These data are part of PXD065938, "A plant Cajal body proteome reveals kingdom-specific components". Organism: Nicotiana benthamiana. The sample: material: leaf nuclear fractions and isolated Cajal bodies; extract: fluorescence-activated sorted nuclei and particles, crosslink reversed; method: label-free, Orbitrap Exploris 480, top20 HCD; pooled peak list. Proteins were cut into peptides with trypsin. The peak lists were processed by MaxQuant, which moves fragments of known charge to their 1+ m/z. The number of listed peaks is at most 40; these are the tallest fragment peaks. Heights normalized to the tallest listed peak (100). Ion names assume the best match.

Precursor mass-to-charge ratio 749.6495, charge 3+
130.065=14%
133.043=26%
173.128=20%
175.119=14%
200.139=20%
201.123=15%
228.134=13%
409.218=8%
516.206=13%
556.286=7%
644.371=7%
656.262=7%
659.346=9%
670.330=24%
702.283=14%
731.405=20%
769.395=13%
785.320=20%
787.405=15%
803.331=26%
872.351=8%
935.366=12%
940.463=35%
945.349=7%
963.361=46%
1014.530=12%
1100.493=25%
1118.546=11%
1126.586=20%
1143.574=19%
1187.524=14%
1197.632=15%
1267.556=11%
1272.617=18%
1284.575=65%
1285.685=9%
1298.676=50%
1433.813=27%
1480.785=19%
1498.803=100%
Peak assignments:
- imm(C(cam)), 133.04
- y1, 175.12
- y3, 409.22
- b4, 516.21
- y4, 556.29
- y5, 670.33
- b5, 702.28
- y6, 769.40
- b6-H2O, 785.32
- b6, 803.33
- a7, 935.37
- y8, 940.46
- b7-H2O, 945.35
- b7, 963.36
- y9, 1100.49
- y10, 1187.52
- y11-NH3, 1267.56
- y11, 1284.58
Peptide call: REDDWTC(+57.02)PSC(+57.02)GNVNFSFR [firm]
Mods: carbamidomethylation on C7 and carbamidomethylation on C10 | Formula: C94H135N29O32S2 | Calculated mass: 2245.9269 Da | Cleavages seen: 12 of 17 | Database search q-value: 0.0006 | Measured neutral mass: 2245.927 Da